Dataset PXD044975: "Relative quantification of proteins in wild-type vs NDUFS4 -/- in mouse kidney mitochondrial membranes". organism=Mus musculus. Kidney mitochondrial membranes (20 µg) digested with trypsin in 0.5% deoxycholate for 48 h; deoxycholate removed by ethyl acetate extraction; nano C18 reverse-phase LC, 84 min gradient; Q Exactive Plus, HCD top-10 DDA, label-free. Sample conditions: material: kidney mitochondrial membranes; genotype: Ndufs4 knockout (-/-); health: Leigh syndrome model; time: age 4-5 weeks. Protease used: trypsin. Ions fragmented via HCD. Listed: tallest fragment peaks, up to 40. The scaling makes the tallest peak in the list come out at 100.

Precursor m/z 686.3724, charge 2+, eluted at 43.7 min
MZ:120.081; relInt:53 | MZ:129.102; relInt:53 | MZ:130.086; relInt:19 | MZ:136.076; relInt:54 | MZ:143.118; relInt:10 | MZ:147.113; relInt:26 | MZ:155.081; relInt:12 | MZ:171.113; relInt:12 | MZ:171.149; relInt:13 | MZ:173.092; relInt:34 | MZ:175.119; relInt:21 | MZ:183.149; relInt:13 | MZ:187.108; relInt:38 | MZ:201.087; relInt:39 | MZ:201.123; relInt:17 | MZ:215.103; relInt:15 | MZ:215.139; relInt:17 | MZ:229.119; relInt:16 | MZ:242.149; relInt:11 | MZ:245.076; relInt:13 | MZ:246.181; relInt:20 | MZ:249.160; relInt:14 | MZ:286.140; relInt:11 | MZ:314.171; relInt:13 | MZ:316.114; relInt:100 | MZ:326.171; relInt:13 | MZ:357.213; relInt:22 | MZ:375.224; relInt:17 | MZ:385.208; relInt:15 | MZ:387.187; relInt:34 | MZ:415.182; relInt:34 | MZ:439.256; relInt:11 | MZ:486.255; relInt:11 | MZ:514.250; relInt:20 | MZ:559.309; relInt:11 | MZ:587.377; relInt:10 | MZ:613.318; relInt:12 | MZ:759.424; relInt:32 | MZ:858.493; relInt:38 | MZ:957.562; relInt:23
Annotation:
147.113	y1+
246.181	y2+
375.224	y3+
587.377	y5+
759.424	y7+
858.493	y8+
957.562	y9+
201.087	b2+
316.114	b3+
415.182	b4+
514.250	b5+
613.318	b6+
129.102	y1-H2O+
130.086	y1-NH3+
357.213	y3-H2O+
173.092	a2+
387.187	a4+
486.255	a5+
187.108	internal DV-CO
201.123	internal DL-CO
215.103	internal DV
229.119	internal DL
245.076	internal ED
286.140	internal GDL
314.171	internal DVV
385.208	internal VGDL
ID: AEDVVVGDLVEVK
Est. probability: 99%
Matched intensity: 72% | Bond coverage: 9 of 12 | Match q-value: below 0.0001 | Organism: Mus musculus | Neutral mass: 1370.730 Da | Peptide ends: one end was not made by the enzyme | Order not shown by the fragments: A1-E2, G7-D8, L9-V10